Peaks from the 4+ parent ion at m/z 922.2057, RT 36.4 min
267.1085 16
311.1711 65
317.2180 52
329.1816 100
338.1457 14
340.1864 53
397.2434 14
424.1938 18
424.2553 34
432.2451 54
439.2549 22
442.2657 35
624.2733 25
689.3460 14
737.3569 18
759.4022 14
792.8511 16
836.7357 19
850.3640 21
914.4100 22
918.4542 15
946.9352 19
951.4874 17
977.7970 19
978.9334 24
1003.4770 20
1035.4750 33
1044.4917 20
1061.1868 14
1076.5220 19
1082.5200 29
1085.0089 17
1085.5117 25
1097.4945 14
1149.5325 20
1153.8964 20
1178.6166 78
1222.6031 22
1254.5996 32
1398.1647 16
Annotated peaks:
int EH 267.1085
b3-H2O+ 311.1711
y3+ 317.2180
b3+ 329.1816
int AEH 338.1457
int PLE 340.1864
int HTGQ 424.1938
b4-H2O+ 424.2553
y4+ 432.2451
int PLEV 439.2549
b4+ 442.2657
y7+ 689.3460
b14++ 759.4022
y14++ 792.8511
y22+++ 836.7357
y15++ 850.3640
y16++ 914.4100
y17-CH4SO++ 946.9352
y26+++ 977.7970
y17++ 978.9334
y18-CH4SO++ 1003.4770
y18++ 1035.4750
y28+++ 1044.4917
y19++ 1085.0089
y19++ M+1 1085.5117
y10+ 1097.4945
y20++ 1149.5325
b11+ 1178.6166
y22-CH4SO++ 1222.6031
y22++ 1254.5996
Top candidate: LNTLLAEHTGQPLEVIEKDTDRDNFM[Oxidation]AADDAVK
Estimated probability: 0.99
Modified residues: oxidation on M26; Calculated monoisotopic mass: 3684.7941 Da; Error: -0.1 ppm; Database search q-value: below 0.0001; Protein match: ATP-dependent Clp protease proteolytic subunit (clpP, B6EHK3); Stretches of unproven order: L1-T3, A6-E7, H8-Q11, P12-L13, T20-D23, N24-M26, A27-D29, A31-K33

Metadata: Sample: Aliivibrio salmonicida LFI1238. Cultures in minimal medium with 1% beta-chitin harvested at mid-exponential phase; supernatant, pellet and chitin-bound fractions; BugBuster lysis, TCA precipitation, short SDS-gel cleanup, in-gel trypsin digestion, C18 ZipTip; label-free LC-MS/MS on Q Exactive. Sample conditions: strain: LFI1238; medium: minimal medium with 1% beta-chitin as sole carbon source; time: mid-exponential phase. Enzyme: trypsin. The measurements used Q Exactive as the mass spectrometer and HCD for fragmentation.